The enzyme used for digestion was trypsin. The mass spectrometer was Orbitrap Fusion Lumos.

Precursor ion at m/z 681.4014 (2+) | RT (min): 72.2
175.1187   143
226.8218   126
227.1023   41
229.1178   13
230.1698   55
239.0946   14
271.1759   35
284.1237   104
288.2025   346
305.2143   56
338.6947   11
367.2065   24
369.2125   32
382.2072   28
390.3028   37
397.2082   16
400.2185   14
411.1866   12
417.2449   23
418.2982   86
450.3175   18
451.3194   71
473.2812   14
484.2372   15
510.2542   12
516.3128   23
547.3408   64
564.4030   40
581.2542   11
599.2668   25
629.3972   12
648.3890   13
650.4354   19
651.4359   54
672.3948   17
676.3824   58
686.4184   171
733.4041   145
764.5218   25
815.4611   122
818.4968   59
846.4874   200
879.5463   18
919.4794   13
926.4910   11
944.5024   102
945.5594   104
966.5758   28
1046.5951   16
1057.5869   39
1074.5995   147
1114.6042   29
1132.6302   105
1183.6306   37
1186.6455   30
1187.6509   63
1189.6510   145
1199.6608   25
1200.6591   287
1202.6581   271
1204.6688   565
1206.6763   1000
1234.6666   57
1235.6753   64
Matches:
1) (+304.21)-LEEGLVELR - firm, 99%
Modifications: a TMTpro tag on the N-terminus
Explained intensity: 36%
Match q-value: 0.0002
Precursor neutral mass: 1360.788 Da
Fragment assignments:
175.1187   143 y1
226.8218   126 n/a
227.1023   41 n/a
229.1178   13 n/a
230.1698   55 n/a
239.0946   14 n/a
271.1759   35 y2-17
284.1237   104 n/a
288.2025   346 y2
305.2143   56 cleaved tag
338.6947   11 n/a
367.2065   24 n/a
369.2125   32 n/a
382.2072   28 n/a
390.3028   37 a1
397.2082   16 n/a
400.2185   14 y3-17
411.1866   12 n/a
417.2449   23 y3
418.2982   86 b1
450.3175   18 n/a
451.3194   71 n/a
473.2812   14 n/a
484.2372   15 n/a
510.2542   12 n/a
516.3128   23 y4
547.3408   64 b2
564.4030   40 n/a
581.2542   11 n/a
599.2668   25 n/a
629.3972   12 y5
648.3890   13 a3
650.4354   19 n/a
651.4359   54 n/a
672.3948   17 parent-18(2+)
676.3824   58 b3
686.4184   171 y6
733.4041   145 b4
764.5218   25 n/a
815.4611   122 y7
818.4968   59 a5
846.4874   200 b5
879.5463   18 n/a
919.4794   13 n/a
926.4910   11 y8-18
944.5024   102 y8
945.5594   104 b6
966.5758   28 n/a
1046.5951   16 n/a
1057.5869   39 n/a
1074.5995   147 b7
1114.6042   29 n/a
1132.6302   105 n/a
1183.6306   37 n/a
1186.6455   30 n/a
1187.6509   63 n/a
1189.6510   145 n/a
1199.6608   25 n/a
1200.6591   287 n/a
1202.6581   271 n/a
1204.6688   565 n/a
1206.6763   1000 n/a
1234.6666   57 n/a
1235.6753   64 n/a